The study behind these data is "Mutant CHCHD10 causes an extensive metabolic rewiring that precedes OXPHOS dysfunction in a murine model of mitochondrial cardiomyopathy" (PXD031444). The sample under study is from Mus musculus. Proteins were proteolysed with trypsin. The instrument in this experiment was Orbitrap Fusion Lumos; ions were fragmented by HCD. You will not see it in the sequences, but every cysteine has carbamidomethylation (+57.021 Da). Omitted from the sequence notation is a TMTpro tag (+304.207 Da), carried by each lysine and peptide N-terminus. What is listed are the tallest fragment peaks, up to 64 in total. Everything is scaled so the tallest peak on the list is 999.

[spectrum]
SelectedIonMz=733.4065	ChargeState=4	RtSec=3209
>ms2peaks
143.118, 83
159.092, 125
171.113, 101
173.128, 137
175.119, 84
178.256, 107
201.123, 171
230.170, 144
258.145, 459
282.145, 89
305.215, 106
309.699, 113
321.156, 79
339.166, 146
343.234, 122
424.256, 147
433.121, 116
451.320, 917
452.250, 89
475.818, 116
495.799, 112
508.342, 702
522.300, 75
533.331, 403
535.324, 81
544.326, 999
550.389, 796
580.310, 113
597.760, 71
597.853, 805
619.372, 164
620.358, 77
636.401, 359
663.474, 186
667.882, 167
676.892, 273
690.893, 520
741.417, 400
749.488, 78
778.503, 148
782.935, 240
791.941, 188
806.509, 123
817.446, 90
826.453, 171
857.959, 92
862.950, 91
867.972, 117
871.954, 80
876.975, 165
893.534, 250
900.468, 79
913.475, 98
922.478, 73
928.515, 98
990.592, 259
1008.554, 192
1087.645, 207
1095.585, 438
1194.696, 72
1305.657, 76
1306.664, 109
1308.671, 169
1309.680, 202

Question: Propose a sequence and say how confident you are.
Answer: KAAADEWTTCTPPSGLQGK - 99%

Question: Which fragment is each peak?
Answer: {"internal GL-CO": 143.118, "immonium W": 159.092, "internal GL": 171.113, "internal SGL": 258.145, "internal PPS": 282.145, "cleaved tag": 305.215, "internal PPSG": 339.166, "y1": 451.320, "internal PPSGL": 452.250, "b4(2+)": 475.818, "y7(2+)": 495.799, "y2": 508.342, "b5(2+)": 533.331, "y8-H2O(2+)": 535.324, "y8(2+)": 544.326, "internal PPSGLQ": 580.310, "b6(2+)": 597.853, "y3-NH3": 619.372, "y3": 636.401, "b7(2+)": 690.893, "b8(2+)": 741.417, "y4": 749.488, "b9-H2O(2+)": 782.935, "b9(2+)": 791.941, "y5": 806.509, "b10-H2O(2+)": 862.950, "b10(2+)": 871.954, "y6": 893.534, "b11-H2O(2+)": 913.475, "b11(2+)": 922.478, "y7": 990.592, "y8": 1087.645, "b6": 1194.696}

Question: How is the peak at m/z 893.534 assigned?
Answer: m/z 893.534 = y6; the last 6 residues (SGLQGK), charge 1+.